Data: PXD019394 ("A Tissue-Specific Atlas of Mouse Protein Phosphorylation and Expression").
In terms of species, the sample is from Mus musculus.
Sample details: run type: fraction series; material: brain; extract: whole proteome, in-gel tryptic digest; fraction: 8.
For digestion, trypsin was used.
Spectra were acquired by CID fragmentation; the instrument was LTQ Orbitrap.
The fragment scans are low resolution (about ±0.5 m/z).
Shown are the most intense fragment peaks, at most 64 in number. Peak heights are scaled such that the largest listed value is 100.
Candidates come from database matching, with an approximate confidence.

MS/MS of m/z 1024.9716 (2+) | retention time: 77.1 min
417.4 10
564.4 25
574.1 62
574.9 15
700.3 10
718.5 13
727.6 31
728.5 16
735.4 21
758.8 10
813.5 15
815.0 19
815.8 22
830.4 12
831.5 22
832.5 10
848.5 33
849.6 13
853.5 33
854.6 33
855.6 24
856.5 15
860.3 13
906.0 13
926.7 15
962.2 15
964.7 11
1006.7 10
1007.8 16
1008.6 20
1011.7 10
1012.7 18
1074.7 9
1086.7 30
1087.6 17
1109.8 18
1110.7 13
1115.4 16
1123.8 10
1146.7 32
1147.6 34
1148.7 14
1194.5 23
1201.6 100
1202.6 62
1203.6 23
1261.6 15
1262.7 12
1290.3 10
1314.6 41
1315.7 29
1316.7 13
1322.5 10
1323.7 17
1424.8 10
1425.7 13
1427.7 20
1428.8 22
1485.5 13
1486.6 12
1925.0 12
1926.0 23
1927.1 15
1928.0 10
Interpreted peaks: 417.4 -> y3 +LER; 564.4 -> y4 +F; 727.6 -> y5 +Y; 1086.7 -> y8 +C(+57.02)AQ; 1201.6 -> y9 +D; 1314.6 -> y10 +I; 1427.7 -> y11 +L; 860.3 -> y13++ +YQ; 735.4 -> b6; 848.5 -> b7 +I; 1194.5 -> b10 +DC(+57.02)A; 1322.5 -> b11 +Q; 830.4 -> b7-H2O; 831.5 -> b7-NH3; 728.5 -> y5 13C; 832.5 -> b7-NH3 13C; 849.6 -> b7 13C; 1087.6 -> y8 13C; 1202.6 -> y9 13C; 1315.7 -> y10 13C; 1428.8 -> y11 13C
Putative peptide: SNEYQLIDC(+57.02)AQYFLER
Estimated confidence: very high, 99%
Monoisotopic mass: 2047.9309 Da; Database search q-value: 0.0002; Protein: Guanine nucleotide-binding protein G(olf) subunit alpha (Gnal, Q8CGK7); Location: 153-168; Protein's organism: Mus musculus; Neutral mass: 2047.929 Da; Residues whose order the peaks leave open: S1-E3, Y4-Q5, C9-A10, L14-R16